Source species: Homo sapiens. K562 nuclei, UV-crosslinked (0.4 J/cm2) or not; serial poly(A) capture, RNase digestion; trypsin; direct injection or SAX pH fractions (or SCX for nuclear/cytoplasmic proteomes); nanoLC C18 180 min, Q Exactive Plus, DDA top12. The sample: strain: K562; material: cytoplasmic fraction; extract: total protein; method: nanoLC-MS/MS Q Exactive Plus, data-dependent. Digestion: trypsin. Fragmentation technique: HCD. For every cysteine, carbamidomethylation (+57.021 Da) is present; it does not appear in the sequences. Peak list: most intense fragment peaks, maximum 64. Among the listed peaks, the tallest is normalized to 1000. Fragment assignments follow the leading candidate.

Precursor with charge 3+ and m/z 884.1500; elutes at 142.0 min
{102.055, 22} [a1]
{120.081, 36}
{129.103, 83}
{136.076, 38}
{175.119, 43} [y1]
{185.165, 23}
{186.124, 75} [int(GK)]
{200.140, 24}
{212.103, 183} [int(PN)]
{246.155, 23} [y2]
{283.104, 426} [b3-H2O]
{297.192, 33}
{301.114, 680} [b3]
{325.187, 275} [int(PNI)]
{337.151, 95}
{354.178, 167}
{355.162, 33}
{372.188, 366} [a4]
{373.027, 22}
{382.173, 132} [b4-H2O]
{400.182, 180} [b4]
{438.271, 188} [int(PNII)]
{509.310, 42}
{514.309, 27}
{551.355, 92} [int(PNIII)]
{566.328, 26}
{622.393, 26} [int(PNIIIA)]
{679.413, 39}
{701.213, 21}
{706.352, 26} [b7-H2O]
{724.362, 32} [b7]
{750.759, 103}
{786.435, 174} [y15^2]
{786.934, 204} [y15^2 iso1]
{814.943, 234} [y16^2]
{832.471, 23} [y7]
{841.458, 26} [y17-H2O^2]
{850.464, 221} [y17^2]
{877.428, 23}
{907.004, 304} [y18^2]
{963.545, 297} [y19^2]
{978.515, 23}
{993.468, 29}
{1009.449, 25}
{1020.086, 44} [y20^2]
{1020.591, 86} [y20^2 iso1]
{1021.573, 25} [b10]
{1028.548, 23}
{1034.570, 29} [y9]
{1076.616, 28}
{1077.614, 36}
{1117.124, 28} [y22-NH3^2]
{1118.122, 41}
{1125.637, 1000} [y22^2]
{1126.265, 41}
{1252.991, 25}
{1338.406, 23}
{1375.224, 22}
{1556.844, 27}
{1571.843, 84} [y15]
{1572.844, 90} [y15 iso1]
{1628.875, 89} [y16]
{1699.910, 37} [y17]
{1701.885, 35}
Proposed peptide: EGNVPNIIIAGPPGTGKTTSILCLAR selected as M+1 (confidence 0.90)
Modified residues: only the fixed ones
Elemental formula: C115H197N33O36S
Matched intensity: 83%
Residues whose order the peaks leave open: E1-N3, P5-N6, P12-K17, S20-L24